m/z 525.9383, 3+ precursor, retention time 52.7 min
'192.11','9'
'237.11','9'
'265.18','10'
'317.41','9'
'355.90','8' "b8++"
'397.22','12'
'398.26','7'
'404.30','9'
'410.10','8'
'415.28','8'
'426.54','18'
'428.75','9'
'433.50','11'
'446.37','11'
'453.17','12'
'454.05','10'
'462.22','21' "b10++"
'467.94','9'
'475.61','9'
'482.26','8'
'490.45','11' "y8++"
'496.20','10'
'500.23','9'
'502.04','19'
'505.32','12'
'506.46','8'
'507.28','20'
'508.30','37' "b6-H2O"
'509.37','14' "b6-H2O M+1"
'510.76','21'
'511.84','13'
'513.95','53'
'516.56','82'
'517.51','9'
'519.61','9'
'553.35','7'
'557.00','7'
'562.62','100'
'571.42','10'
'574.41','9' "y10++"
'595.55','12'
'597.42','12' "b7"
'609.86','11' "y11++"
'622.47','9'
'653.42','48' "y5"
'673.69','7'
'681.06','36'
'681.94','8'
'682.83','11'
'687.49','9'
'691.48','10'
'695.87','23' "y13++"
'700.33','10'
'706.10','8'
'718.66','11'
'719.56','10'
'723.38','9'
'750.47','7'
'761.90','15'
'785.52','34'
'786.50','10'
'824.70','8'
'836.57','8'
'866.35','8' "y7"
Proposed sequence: ANATAPAINVFETEK (prob. 99%)
PTMs: none
Calculated mass: 1574.7940 Da
Precursor error: -0.6 ppm
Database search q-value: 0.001
Observed mass: 1574.793 Da

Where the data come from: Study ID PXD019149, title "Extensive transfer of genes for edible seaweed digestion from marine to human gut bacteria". Species of origin: Bacteroides thetaiotaomicron. Sample details: strain: 3731. Digestion was done with trypsin. How were the spectra acquired? On LTQ Orbitrap Classic, using CID. The fragment scans are low resolution (about ±0.5 m/z).